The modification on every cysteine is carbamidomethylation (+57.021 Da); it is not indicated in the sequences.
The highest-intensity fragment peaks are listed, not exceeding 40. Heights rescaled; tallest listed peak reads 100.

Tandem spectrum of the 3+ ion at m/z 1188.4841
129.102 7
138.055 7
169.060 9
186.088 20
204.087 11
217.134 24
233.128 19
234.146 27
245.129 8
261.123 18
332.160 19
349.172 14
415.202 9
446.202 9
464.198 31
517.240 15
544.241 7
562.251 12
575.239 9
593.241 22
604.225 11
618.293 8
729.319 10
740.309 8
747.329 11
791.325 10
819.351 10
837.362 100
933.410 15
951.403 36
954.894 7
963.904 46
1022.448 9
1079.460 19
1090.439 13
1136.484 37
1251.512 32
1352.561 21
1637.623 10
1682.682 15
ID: GQPYATEWSDDESGNPFGGSETN(deam)GGANPFEDDSK
Probability: 0.99
PTMs: deamidation on N23 | Formula: C150H207N39O63 | Calculated monoisotopic mass: 3562.4193 Da | Precursor error: +3.1 ppm | Share of listed intensity explained: 91% | Bonds covered: 20 of 33 | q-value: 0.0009 | Protein match: Protein kinase C and casein kinase substrate in neurons protein 1 (PACSIN1, Q9BY11) | Order taken from the database: G1-Q2, P3-Y4, S9-N15, P16-F17, G18-E21, S33-K34
Identified fragments: {"234.146": "y2", "349.172": "y3", "464.198": "y4", "593.241": "y5", "740.309": "y6", "837.362": "y7", "951.403": "y8", "1022.448": "y9", "1079.460": "y10", "1136.484": "y11", "1251.512": "y12", "1352.561": "y13", "1682.682": "y17", "963.904": "y19++", "186.088": "b2", "446.202": "b4", "517.240": "b5", "618.293": "b6", "747.329": "b7", "933.410": "b8", "1637.623": "b15", "129.102": "y1-H2O", "819.351": "y7-H2O", "954.894": "y19-H2O++", "169.060": "b2-NH3", "729.319": "b7-H2O", "217.134": "int. PF-CO", "233.128": "int. PY-CO", "245.129": "int. PF", "261.123": "int. PY", "332.160": "int. PYA", "562.251": "int. PYATE", "604.225": "int. PFEDD"}

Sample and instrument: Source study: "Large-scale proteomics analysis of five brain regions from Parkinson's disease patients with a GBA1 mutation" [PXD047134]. Source organism: Homo sapiens. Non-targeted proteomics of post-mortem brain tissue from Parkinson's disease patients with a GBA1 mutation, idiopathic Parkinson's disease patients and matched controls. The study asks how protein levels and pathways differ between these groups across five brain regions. Recorded for this sample: material: brain tissue; clinical group: idiopathic Parkinson's disease. Enzyme: trypsin. Instrument used: Q Exactive HF. Fragmentation used: HCD.